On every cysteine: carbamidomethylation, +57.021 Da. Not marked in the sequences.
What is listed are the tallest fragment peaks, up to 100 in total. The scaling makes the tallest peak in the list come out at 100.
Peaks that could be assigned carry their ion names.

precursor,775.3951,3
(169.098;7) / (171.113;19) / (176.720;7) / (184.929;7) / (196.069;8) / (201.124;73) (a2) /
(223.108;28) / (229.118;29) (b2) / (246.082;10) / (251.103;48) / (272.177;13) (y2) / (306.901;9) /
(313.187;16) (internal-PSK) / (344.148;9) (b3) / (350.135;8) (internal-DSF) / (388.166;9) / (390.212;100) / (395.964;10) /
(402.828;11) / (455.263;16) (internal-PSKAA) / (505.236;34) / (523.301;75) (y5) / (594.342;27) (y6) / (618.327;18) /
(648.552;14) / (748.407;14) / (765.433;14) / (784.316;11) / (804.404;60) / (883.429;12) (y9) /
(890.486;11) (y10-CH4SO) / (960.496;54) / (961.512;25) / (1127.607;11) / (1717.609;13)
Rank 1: DIDSFVPSKAAPAAAAAM[+15.9949]APPGPR
Confidence in the match: very likely
Other possibilities: none found
PTMs: oxidation on M18
Calculated mass: 2323.1631 Da
Error: +0.2 ppm
Matched intensity: 35%

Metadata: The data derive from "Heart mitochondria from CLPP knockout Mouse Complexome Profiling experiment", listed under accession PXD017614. The sample derives from Mus musculus. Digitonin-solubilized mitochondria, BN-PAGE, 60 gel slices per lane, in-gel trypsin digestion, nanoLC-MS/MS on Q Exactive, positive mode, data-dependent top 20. Recorded for this sample: material: heart mitochondria; extract: digitonin, BN-PAGE gel slices. Protease for the digest: trypsin. The data come from Q Exactive. Fragments with a clear isotope pattern were recalculated as singly charged ions.